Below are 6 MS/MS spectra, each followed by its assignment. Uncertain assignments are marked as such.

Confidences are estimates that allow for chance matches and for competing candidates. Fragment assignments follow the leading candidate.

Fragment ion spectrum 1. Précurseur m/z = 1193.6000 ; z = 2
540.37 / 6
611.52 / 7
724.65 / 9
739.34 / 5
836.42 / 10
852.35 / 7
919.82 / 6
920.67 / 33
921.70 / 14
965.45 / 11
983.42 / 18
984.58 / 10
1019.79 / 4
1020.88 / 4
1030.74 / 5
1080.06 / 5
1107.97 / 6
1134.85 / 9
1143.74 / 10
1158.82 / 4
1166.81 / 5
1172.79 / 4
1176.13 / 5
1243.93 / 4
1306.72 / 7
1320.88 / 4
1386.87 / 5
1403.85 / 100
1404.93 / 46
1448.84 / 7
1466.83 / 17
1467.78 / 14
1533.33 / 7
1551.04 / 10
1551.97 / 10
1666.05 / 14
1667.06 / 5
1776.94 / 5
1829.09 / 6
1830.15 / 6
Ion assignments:
* 1403.85 = y13
* 1404.93 = y13 isotope
* 983.42 = b9
* 965.45 = b9-H2O
* 984.58 = b9 isotope
* 1306.72 = y12
* 739.34 = b7
* 1386.87 = y13-NH3
Hits:
1. APFAR[Label:13C(6)15N(4)]EGEDPSMIEAAENVAK[Label:13C(6)15N(2)]K[Label:13C(6)15N(2)]: about even

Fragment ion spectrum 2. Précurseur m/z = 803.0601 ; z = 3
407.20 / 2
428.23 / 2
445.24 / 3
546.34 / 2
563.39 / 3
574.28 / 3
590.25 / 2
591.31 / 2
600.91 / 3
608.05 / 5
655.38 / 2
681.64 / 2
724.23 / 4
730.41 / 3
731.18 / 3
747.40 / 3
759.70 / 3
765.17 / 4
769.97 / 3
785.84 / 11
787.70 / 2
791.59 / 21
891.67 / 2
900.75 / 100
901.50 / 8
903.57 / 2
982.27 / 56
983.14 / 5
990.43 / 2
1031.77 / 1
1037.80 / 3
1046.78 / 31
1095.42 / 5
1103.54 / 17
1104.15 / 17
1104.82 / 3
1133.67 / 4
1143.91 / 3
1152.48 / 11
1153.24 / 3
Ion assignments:
* 900.75 = y16²⁺
* 982.27 = y17²⁺
* 1046.78 = y18²⁺
* 1103.54 = y19²⁺
* 445.24 = b4
* 681.64 = y12²⁺
* 787.70 = y14²⁺
* 428.23 = b4-NH3
Hits:
1. NSNEYPEIVFVGNHLSSTYTK[Label:13C(6)15N(2)]: highly likely
Monoisotopic mass: 2406.1583 Da
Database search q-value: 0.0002

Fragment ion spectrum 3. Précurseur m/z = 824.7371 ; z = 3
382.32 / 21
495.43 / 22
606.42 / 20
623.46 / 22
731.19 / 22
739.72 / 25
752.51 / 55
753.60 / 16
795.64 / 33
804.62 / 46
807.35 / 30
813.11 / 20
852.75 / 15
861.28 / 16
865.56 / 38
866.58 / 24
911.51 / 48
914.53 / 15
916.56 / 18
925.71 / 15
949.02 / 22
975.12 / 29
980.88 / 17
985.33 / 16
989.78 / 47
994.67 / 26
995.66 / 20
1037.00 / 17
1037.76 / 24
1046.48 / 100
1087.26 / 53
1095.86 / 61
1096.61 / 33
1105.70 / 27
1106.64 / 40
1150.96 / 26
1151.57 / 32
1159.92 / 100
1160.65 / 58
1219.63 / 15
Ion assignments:
* 1159.92 = b19²⁺
* 1095.86 = b18²⁺
* 752.51 = y6
* 989.78 = b16²⁺
* 804.62 = b13²⁺
* 865.56 = y7
* 795.64 = b13-H2O²⁺
* 1105.70 = y9-NH3
* 994.67 = y8
* 739.72 = b12²⁺
* 866.58 = y7 isotope
* 623.46 = y5
* 495.43 = y4
* 382.32 = y3
* 606.42 = y5-NH3
* 995.66 = y8 isotope
* 813.11 = y13-H2O²⁺
* 916.56 = b15-H2O²⁺
* 1037.00 = b17-H2O²⁺
* 753.60 = y6 isotope
* 861.28 = b14²⁺
* 925.71 = b15²⁺
* 1219.63 = b10
Hits:
1. TK[Label:13C(6)15N(2)]ETQSFEEMMQELEQIVQK[Label:13C(6)15N(2)]: highly likely
Monoisotopic mass: 2471.1895 Da
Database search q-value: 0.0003

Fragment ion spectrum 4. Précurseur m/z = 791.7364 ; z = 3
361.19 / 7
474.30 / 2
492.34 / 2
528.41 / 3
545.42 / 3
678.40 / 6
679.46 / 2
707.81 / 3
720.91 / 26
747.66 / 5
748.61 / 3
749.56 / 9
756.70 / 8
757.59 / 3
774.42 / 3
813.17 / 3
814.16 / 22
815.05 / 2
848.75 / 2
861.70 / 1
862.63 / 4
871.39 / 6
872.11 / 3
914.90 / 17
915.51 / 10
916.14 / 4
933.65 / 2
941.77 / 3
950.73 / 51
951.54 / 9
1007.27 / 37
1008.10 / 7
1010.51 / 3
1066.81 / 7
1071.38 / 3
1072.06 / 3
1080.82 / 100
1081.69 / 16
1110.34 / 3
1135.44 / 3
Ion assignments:
* 1080.82 = y19²⁺
* 950.73 = y17²⁺
* 1007.27 = y18²⁺
* 720.91 = b13²⁺ or y19³⁺
* 814.16 = y14²⁺
* 914.90 = y16²⁺
* 749.56 = y6
* 756.70 = b14²⁺ or y13-H2O²⁺
* 1066.81 = b19²⁺
* 361.19 = b3
* 678.40 = y5
* 862.63 = y7
* 545.42 = b5
* 528.41 = b5-NH3
* 1110.34 = b20²⁺
* 813.17 = b15²⁺
* 933.65 = y8
* 679.46 = y5 isotope
* 492.34 = y4
Hits:
1. NVFLASDPDR[Label:13C(6)15N(4)]EGEAIAWHLSK[Label:13C(6)15N(2)]: almost certain
Monoisotopic mass: 2372.1880 Da
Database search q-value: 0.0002

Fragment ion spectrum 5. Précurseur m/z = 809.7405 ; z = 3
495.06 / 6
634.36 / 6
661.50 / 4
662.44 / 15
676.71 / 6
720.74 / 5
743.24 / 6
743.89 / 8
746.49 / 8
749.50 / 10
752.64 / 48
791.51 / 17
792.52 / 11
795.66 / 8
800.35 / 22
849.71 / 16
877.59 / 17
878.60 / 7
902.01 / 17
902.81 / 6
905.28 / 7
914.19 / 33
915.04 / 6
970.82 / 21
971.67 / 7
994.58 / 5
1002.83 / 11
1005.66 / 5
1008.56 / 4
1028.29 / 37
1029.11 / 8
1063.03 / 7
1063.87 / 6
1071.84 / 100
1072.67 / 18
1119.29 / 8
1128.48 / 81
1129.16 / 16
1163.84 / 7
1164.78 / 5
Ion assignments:
* 1071.84 = y18²⁺
* 1128.48 = y19²⁺
* 752.64 = y19³⁺
* 1028.29 = y17²⁺
* 914.19 = y15²⁺
* 800.35 = y13²⁺
* 970.82 = y16²⁺
* 877.59 = y7
* 849.71 = y14²⁺
* 662.44 = b12²⁺
* 749.50 = y5
* 795.66 = b15-H2O²⁺
* 1163.84 = y20²⁺
* 878.60 = y7 isotope
* 743.24 = y12²⁺
* 1005.66 = y8
Hits:
1. TALSDIEVIHEDVQGAFYHFK[Label:13C(6)15N(2)]: almost certain
Monoisotopic mass: 2426.1998 Da
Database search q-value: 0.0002

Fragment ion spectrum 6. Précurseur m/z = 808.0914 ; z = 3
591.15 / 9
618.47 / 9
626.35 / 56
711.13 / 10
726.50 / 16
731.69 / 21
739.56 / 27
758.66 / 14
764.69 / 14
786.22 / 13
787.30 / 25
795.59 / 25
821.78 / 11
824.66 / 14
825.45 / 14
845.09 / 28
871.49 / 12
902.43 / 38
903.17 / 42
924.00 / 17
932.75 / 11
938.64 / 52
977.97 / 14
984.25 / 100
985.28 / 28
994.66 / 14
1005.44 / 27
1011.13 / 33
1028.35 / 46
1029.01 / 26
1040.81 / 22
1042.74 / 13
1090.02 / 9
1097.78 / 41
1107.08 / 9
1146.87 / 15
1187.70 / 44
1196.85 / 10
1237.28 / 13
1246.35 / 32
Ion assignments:
* 984.25 = y17²⁺
* 1097.78 = y19²⁺
* 902.43 = y16²⁺
* 845.09 = y15²⁺
* 795.59 = y14²⁺
* 1040.81 = y18²⁺
* 731.69 = y13²⁺
Hits:
1. VENLYDVQNVDVISHINTALR[Label:13C(6)15N(4)]: highly likely
Monoisotopic mass: 2421.2528 Da
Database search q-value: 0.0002

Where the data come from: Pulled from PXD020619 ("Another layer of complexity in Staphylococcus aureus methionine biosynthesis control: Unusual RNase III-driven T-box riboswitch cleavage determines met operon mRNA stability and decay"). In terms of species, the sample is from Staphylococcus aureus subsp. aureus str. Newman. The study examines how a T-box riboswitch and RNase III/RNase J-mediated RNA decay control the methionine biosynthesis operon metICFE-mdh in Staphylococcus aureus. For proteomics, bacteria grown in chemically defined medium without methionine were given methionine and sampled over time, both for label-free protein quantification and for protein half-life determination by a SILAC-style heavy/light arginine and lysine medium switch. Digestion enzyme: trypsin. Fragment m/z values are accurate only to about 0.5.